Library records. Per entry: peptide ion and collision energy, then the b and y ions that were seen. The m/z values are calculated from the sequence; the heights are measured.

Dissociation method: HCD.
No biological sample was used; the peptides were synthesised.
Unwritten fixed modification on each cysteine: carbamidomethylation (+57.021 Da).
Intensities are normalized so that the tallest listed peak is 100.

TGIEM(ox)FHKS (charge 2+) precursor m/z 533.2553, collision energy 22
[
106.0499 | 3 y_1;
159.0764 | 14 b_2;
234.1448 | 47 y_2;
272.1605 | 23 b_3;
371.2037 | 13 y_3;
397.6787 | 10 y_6++;
401.2031 | 11 b_4;
454.2207 | 50 y_7++;
480.7340 | 100 b_8++;
482.7315 | 45 y_8++;
518.2722 | 14 y_4;
548.2385 | 8 b_5;
665.3076 | 23 y_5;
695.3069 | 7 b_6;
794.3502 | 71 y_6;
832.3658 | 38 b_7;
907.4342 | 15 y_7;
964.4557 | 6 y_8
]

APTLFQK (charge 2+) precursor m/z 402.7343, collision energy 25
[
147.1128 | 4 y_1;
169.0972 | 12 b_2;
270.1448 | 2 b_3;
275.1714 | 3 y_2;
318.6894 | 2 y_5++;
367.2158 | 100 y_6++;
422.2398 | 11 y_3;
535.3239 | 12 y_4;
636.3715 | 37 y_5;
733.4243 | 11 y_6
]

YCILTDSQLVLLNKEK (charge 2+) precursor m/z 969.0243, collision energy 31
[
147.1128 | 3 y_1;
276.1554 | 5 y_2;
324.1013 | 100 b_2;
404.2504 | 10 y_3;
437.1853 | 58 b_3;
518.2933 | 26 y_4;
550.2694 | 8 b_4;
631.3774 | 21 y_5;
651.3171 | 3 b_5;
694.3932 | 3 y_12++;
744.4614 | 34 y_6;
750.9352 | 5 y_13++;
766.3440 | 3 b_6;
807.4772 | 9 y_14++;
843.5298 | 19 y_7;
887.4926 | 7 y_15++;
956.6139 | 13 y_8;
981.4346 | 4 b_8;
1084.6725 | 5 y_9;
1094.5187 | 4 b_9;
1171.7045 | 20 y_10;
1193.5870 | 1 b_10;
1286.7314 | 24 y_11;
1387.7792 | 37 y_12;
1500.8632 | 22 y_13;
1613.9473 | 7 y_14
]